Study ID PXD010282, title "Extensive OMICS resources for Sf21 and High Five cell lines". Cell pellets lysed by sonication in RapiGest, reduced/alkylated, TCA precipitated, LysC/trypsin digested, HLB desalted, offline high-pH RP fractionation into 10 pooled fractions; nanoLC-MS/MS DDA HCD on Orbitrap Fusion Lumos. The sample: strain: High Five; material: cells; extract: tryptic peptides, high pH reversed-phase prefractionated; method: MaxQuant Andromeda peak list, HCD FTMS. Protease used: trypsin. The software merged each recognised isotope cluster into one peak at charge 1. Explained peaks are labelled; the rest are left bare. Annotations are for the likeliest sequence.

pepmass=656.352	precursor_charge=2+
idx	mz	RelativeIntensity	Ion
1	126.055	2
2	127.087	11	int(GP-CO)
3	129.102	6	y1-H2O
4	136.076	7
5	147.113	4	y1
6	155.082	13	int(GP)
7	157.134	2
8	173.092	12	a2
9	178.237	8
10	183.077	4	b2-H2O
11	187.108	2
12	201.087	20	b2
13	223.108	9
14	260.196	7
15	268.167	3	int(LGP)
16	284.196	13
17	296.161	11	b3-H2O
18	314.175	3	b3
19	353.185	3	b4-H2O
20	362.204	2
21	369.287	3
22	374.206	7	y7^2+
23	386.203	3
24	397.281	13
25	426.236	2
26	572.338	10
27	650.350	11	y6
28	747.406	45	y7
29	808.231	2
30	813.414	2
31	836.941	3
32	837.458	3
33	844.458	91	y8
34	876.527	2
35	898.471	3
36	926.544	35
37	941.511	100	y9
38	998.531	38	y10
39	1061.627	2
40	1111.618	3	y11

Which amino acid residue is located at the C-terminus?
It is lysine (K).

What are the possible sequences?
EALGPPPPFGTTK
Estimated confidence: secure, 99%